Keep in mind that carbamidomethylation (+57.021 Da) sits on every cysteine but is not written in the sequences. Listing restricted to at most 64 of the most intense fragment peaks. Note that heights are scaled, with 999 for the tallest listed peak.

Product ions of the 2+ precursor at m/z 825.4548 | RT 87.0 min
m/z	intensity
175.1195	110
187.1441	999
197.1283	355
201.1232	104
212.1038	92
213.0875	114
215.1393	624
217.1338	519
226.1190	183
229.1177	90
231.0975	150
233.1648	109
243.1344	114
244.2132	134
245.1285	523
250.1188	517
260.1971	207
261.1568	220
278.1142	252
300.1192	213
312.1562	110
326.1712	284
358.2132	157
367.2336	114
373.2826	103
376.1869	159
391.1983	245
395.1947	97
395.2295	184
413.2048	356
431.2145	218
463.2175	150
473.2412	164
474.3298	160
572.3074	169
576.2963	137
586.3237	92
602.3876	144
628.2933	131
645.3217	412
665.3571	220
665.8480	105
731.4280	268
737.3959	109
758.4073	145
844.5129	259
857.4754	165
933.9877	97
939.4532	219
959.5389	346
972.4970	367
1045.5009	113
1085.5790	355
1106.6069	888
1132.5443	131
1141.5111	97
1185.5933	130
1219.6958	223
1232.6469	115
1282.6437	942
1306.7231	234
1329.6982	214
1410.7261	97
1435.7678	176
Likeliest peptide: LTESIFDLEQTLLK
Estimated confidence: 0.99
Could also be: none found
Chemical formula: C75H124N16O25 | Monoisotopic mass: 1648.8924 Da | Precursor error: +1.6 ppm | Share of listed intensity explained: 40% | Bond coverage: 11 of 13 | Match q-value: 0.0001 | Protein: Uncharacterized protein (EHI_193460, C4M4V0) | Location: 458-471 | Organism: Entamoeba histolytica | Precursor neutral mass: 1648.895 Da | Order not fixed by the main ion series: L1-T2, L13-K14
Peak identities:
260.1971: y(2) +LK
373.2826: y(3) +L
474.3298: y(4) +T
602.3876: y(5) +Q
731.4280: y(6) +E
844.5129: y(7) +L
959.5389: y(8) +D
1106.6069: y(9) +F
1219.6958: y(10) +I
1306.7231: y(11) +S
1435.7678: y(12) +E
215.1393: b(2) +LT
431.2145: b(4) +ES
197.1283: b(2)-H2O
326.1712: b(3)-H2O
413.2048: b(4)-H2O
187.1441: a(2)
376.1869: internal IFD
463.2175: internal SIFD
Likely interfering peptide: NYLAFIETLKPFVSDTYQVAR (3+, m/z 825.77): y(1) 175.1195, b(2) 278.1142, b(3) 391.1983, y(6) 737.3959, y(8) 939.4532, y(10) 1185.5933, y(11) 1282.6437

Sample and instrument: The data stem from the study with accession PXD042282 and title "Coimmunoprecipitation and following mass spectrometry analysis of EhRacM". Species: Entamoeba histolytica HM-1:IMSS. Experimental condition: strain: HM-1:IMSS; material: trophozoites; genotype: HA-EhRacM overexpression; treatment: DSP crosslinking; medium: BIS medium; extract: anti-HA co-immunoprecipitation eluate. Digestion enzyme: trypsin. The measurements were made on Orbitrap Fusion Lumos.